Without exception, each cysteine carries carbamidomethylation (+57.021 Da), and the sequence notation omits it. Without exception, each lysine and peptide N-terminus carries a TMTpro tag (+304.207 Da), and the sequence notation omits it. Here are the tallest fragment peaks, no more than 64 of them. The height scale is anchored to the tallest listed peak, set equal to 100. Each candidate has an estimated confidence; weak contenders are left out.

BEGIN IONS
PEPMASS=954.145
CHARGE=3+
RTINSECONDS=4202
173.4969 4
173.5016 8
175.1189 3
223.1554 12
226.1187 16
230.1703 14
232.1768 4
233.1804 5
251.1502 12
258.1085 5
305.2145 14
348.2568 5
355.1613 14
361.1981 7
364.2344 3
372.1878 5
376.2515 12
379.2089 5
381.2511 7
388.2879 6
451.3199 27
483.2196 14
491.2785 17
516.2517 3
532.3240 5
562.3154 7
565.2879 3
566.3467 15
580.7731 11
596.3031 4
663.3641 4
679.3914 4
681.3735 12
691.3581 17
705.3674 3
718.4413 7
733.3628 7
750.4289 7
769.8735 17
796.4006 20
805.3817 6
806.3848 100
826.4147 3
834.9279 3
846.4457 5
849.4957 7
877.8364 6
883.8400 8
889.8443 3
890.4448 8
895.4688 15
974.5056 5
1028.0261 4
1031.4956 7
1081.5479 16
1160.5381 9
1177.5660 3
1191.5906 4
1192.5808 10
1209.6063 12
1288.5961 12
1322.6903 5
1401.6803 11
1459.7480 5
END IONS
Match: ADAEDPQEQIHIQWVDDDK
Posterior probability: 0.99
Other contenders: -
PTMs: only the fixed ones; Molecular formula: C112[13C]14H192N28[15N]4O43; Explained intensity: 76%; Cleavages seen: 17 of 18; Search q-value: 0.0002; Taxon: Rattus norvegicus; Stretches of unproven order: P6-Q7
Assignments:
y1	451.3199
y2	566.3467
y3	681.3735
y4	796.4006
y5	895.4688
y6	1081.5479
y7	1209.6063
y8	1322.6903
y9	1459.7480
y14(2+)	1028.0261
b1	376.2515
b2	491.2785
b3	562.3154
b4	691.3581
b5	806.3848
b7	1031.4956
b8	1160.5381
b9	1288.5961
b10	1401.6803
b11(2+)	769.8735
b12(2+)	826.4147
b13(2+)	890.4448
y3-18	663.3641
y7-18	1191.5906
y7-17	1192.5808
y7-18(2+)	596.3031
a1	348.2568
internal IH-28	223.1554
internal PQ	226.1187
internal IH	251.1502
internal QE	258.1085
internal PQE	355.1613
internal IHI	364.2344
internal QIH	379.2089
internal PQEQ	483.2196
internal HIQW	565.2879
internal PQEQIH	733.3628
intact tag	305.2145

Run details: Material from Rattus norvegicus was analysed. Cleaved with trypsin. How were the spectra acquired? On Orbitrap Fusion, using HCD.